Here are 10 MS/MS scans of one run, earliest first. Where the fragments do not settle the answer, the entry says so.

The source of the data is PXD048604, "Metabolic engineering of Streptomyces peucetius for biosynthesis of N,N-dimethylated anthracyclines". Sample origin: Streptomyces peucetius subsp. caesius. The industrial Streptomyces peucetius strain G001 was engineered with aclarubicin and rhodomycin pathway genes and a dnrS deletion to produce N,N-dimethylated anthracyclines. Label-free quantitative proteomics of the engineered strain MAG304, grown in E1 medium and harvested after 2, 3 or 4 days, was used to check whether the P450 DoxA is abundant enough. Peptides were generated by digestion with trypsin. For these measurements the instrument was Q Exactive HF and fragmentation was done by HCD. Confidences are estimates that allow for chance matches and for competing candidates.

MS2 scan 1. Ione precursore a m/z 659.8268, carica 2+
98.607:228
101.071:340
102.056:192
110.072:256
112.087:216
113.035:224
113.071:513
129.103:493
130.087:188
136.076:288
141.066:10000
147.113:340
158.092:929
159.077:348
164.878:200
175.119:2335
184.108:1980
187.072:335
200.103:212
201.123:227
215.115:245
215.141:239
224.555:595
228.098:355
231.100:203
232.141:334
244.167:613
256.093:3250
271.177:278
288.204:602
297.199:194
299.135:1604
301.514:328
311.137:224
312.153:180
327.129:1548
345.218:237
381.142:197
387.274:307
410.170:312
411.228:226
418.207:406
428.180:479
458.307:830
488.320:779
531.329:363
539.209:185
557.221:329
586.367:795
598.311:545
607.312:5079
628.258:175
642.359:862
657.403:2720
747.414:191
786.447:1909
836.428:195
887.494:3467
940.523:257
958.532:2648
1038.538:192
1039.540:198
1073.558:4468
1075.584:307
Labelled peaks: imm. E 102.056, imm. R-NH3 112.087, y1-NH3 158.092, y1 175.119, y2-NH3 271.177, y2 288.204, y5 531.329, y9 887.494, y10-H2O 940.523, y10 958.532, y11 1073.558
Proposed peptides:
* DEDAAEGVATALR isolated at M+1, 90%

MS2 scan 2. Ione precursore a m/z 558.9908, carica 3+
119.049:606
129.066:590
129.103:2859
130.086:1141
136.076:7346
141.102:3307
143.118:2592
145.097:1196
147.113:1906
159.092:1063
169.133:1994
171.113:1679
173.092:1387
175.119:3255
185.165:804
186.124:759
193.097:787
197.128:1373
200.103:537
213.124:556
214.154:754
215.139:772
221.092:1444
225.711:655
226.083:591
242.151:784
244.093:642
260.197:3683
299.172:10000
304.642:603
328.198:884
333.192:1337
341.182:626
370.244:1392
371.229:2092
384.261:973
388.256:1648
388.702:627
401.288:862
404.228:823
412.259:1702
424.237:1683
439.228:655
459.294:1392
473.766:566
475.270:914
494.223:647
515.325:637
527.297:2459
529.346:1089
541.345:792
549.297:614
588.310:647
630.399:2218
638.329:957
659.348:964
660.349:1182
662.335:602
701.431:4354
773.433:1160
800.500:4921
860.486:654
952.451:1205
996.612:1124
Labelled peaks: imm. Y 136.076, y1 175.119, int VVAT 371.229, y3-NH3 384.261, b6^2 388.702, y3 401.288, y4 529.346, y5 630.399, y6 701.431, y7 800.500, y9 996.612
Proposed peptides:
* KSYK[+57.0215]DPVVATQIIR, 35%
* K[+57.0215]SYKDPVVATQIIR, 25%
* [+57.0215]-KSYKDPVVATQIIR, 15%
* KSYKD[+57.0215]PVVATQIIR, 5%

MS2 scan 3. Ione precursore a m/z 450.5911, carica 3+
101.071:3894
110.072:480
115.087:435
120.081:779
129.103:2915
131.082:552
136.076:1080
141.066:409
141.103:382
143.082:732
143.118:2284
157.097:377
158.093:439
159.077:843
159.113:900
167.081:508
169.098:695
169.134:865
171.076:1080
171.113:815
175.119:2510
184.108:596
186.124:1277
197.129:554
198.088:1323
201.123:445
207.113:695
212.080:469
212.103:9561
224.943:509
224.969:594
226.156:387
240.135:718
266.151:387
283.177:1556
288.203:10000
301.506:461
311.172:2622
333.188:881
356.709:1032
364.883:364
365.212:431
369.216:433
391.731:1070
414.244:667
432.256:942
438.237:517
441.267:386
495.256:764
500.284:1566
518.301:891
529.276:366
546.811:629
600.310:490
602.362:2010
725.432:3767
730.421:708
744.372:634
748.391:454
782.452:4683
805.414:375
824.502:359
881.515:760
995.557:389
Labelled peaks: a2 131.082, b2-H2O 141.066, y1-NH3 158.093, b2 159.077, y1 175.119, b3-H2O 240.135, y2 288.203, int VPN 311.172, y6^2 391.731, y7-H2O^2 432.256, y7^2 441.267, int PK[+57.0215]PD 495.256, y4 500.284, y9^2 546.811, y6 782.452, y7 881.515, y8 995.557
Proposed peptides:
* ASVPNVPK[+57.0215]PDLR, 75%

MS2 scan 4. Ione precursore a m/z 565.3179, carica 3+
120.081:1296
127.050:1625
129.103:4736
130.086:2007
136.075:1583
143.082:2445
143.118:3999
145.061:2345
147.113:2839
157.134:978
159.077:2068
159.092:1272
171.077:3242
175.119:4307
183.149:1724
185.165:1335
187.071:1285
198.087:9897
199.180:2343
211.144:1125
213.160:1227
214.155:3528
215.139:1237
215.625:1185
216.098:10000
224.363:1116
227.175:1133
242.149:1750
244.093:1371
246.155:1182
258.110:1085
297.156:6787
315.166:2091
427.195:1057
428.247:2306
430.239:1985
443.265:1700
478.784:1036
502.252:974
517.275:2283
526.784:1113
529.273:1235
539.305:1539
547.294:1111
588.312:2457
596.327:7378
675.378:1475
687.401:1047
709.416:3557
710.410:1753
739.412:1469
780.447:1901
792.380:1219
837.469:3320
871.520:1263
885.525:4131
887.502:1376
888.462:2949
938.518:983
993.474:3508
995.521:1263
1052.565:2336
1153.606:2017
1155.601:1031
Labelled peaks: int TG 159.077, y1 175.119, int VL-CO 185.165, b2-H2O 198.087, int LI-CO 199.180, int VL 213.160, int IT 215.139, b2 216.098, int LI 227.175, int GAL 242.149, y2 246.155, b3-H2O 297.156, b3 315.166, b4 428.247, y12^2 526.784, y5 539.305, y6 596.327, y7 709.416, y8 780.447, y9 837.469, y10 938.518, y12 1052.565, y13 1153.606
Proposed peptides:
* [+57.0215]-GTVLITGGTGALGGHVAR, 70%

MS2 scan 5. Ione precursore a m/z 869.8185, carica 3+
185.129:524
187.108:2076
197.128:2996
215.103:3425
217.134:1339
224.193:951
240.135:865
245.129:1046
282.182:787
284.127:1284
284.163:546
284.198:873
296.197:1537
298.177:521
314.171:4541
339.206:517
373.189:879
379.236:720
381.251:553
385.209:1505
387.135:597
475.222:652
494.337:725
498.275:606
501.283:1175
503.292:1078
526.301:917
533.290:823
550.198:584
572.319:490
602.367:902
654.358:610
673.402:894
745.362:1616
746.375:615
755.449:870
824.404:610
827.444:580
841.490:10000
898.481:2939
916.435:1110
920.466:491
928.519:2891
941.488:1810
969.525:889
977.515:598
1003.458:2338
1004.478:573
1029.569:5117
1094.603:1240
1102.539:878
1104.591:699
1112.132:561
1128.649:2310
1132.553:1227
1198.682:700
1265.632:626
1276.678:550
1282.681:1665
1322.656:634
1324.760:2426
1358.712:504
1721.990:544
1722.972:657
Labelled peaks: a2 187.108, int PV 197.128, b2 215.103, int PF-CO 217.134, int AAP 240.135, int PF 245.129, int PVV 296.197, b3 314.171, int AAPV 339.206, int APFG 373.189, b4 385.209, int PFGAK 501.283, y5 503.292, y6 602.367, y7 673.402, y9 841.490, y10 928.519, y11 1029.569, y12 1128.649, b14 1282.681, y14 1324.760
Proposed peptides:
* DVVAPFGAKPASAAPVVTSPAAVASAVR isolated at M+1, 90%

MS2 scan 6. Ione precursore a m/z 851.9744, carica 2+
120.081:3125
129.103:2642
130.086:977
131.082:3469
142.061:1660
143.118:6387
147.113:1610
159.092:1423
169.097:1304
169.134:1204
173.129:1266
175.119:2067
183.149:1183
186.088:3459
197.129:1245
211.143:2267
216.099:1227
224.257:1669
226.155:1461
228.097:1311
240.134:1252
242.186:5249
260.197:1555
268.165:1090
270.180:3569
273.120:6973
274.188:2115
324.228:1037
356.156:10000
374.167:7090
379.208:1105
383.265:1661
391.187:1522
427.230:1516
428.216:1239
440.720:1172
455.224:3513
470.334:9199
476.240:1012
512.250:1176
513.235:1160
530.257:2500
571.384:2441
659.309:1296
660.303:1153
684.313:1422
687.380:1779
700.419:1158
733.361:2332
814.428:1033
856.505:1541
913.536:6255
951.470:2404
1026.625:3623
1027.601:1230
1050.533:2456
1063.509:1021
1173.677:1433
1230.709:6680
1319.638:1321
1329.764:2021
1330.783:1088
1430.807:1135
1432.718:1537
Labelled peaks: imm. F 120.081, y1-H2O 129.103, y1-NH3 130.086, a1 131.082, y1 147.113, int PL-CO 183.149, int PL 211.143, int NT 216.099, y2-H2O 242.186, y2 260.197, b2 273.120, int PLI 324.228, b3-H2O 356.156, b3 374.167, b4-H2O 455.224, y4 470.334, b5-H2O 512.250, b5-NH3 513.235, b5 530.257, y5 571.384, b6-H2O 659.309, b6-NH3 660.303, y6 700.419, y9 913.536, y10 1026.625, y12 1230.709
Proposed peptides:
* [+57.0215]-TNTVGFIGGVETPLIK, 45%

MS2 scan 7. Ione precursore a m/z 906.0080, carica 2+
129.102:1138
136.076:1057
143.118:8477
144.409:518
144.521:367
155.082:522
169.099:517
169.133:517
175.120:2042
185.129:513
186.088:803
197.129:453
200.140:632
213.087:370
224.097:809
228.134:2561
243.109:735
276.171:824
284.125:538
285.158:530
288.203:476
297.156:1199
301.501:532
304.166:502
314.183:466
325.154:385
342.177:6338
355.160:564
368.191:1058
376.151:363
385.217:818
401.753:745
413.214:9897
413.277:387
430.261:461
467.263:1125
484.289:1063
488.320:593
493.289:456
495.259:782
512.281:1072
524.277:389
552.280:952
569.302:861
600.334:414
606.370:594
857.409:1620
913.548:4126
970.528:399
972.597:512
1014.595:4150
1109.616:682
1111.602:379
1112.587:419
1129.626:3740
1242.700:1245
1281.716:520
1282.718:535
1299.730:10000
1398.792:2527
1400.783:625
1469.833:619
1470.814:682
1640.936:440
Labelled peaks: a1 143.118, int PA 169.099, y1 175.120, int NA 186.088, a2 200.140, b2 228.134, int GNA 243.109, int NAV 285.158, y2 288.203, a3 314.183, b3-NH3 325.154, b3 342.177, a4 385.217, b4 413.214, int VSLL 413.277, a5 484.289, y4 488.320, b5-NH3 495.259, b5 512.281, b6-NH3 552.280, b6 569.302, y9 913.548, y10 1014.595, y11-H2O 1111.602, y11-NH3 1112.587, y11 1129.626, y12 1242.700, y13-H2O 1281.716, y13-NH3 1282.718, y13 1299.730, y14 1398.792, y15 1469.833
Proposed peptides:
* [+57.0215]-IGNAVGLDTPASAVSLLR, 60%

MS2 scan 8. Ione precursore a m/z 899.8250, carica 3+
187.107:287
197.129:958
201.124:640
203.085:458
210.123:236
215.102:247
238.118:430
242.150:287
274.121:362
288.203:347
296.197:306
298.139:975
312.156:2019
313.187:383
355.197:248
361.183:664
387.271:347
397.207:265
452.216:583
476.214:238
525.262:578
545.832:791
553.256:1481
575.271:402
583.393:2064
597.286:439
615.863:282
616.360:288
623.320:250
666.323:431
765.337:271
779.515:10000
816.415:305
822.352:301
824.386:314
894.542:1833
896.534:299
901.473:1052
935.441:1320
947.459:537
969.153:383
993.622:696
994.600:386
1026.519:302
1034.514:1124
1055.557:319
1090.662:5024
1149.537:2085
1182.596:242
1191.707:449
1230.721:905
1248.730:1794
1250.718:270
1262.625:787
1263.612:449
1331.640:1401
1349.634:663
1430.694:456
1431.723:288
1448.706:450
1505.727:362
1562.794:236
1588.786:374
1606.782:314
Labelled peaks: int SV 187.107, int PV 197.129, int LS 201.124, b2 203.085, int VD 215.102, b3 274.121, y2 288.203, int VPV 296.197, int PVD 312.156, int VGTP 355.197, y3 387.271, a6 525.262, y10^2 545.832, b6 553.256, b12^2 575.271, y5 583.393, int PDGIVD 597.286, y12-H2O^2 615.863, y12-NH3^2 616.360, b14-H2O^2 666.323, b8 765.337, y7 779.515, b9 822.352, y8 894.542, b10 935.441, y9 993.622, b11 1034.514, y10 1090.662, b12 1149.537, y11 1191.707, y12-H2O 1230.721, y12 1248.730, b13 1262.625, b14-H2O 1331.640, b14 1349.634, b15-H2O 1430.694, b15 1448.706, b16 1505.727, b17-H2O 1588.786, b17 1606.782
Proposed peptides:
* AMAAAHPDGIVDLSVGTPVDPVPVVIR isolated at M+1, 99%

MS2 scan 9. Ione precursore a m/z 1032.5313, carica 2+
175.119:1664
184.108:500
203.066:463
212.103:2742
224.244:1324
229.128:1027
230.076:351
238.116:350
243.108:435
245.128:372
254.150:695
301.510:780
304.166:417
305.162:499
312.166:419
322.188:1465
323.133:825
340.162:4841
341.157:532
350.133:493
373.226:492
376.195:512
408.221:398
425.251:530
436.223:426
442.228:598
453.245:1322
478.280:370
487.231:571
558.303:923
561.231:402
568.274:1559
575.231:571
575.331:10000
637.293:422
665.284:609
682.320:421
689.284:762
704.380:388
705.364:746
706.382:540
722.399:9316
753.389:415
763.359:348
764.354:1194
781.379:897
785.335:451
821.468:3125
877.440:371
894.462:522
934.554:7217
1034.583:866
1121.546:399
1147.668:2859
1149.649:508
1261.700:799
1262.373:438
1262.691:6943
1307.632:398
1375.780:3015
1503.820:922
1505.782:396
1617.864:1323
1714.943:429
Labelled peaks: y1 175.119, int PN-CO 184.108, b2 203.066, int PN 212.103, int N[+0.9840]N 230.076, int NQ 243.108, int FP 245.128, int PGV 254.150, int GVF 304.166, y2-NH3 305.162, y2 322.188, int PNQ 340.162, b3 350.133, int IN[+0.9840]NV 442.228, int PNQI 453.245, y4 478.280, int FPNQ 487.231, y5-NH3 558.303, b5 561.231, int PNQIN[+0.9840] 568.274, y5 575.331, int PNQIN[+0.9840]N 682.320, b6 689.284, y6-NH3 705.364, y6 722.399, b7-NH3 785.335, y7 821.468, y8 934.554, y10 1147.668, y11 1262.691, y12 1375.780, y13 1503.820, y14 1617.864, y15 1714.943
Proposed peptides:
* SDFPNQIN[+0.9840]NVLVFPGVFR, 98%

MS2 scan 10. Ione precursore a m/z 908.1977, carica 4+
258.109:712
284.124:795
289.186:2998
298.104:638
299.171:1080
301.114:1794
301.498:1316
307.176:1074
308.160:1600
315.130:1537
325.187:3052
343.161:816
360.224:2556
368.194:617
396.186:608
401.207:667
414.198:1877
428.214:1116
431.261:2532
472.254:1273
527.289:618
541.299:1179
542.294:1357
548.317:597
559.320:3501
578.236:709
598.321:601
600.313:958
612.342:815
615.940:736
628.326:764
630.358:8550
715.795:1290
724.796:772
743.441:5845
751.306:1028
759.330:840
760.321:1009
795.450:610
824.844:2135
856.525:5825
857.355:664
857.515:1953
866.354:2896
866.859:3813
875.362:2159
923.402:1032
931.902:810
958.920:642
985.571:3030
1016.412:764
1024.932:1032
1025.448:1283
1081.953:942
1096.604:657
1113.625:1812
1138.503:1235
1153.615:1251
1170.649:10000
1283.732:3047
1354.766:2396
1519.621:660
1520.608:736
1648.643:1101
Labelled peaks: int QE 258.109, y3 289.186, int IGQ 299.171, b3-H2O 307.176, b3-NH3 308.160, int GQE 315.130, b3 325.187, y4 360.224, int IGQE 428.214, y5 431.261, b4 472.254, y6-NH3 542.294, y11-H2O^2 548.317, y6 559.320, b5 600.313, y7 630.358, y8 743.441, y9 856.525, y10 985.571, y11-NH3 1096.604, y11 1113.625, y12-NH3 1153.615, y12 1170.649, y13 1283.732
Proposed peptides:
* NPLFQSHM[+15.9949]WDGSAETLADN[+0.9840]LTIGQELLAQAAAAK isolated at M+1, 80%
* NPLFQSHM[+15.9949]WDGSAETLADNLTIGQELLAQAAAAK isolated at M+2, 5%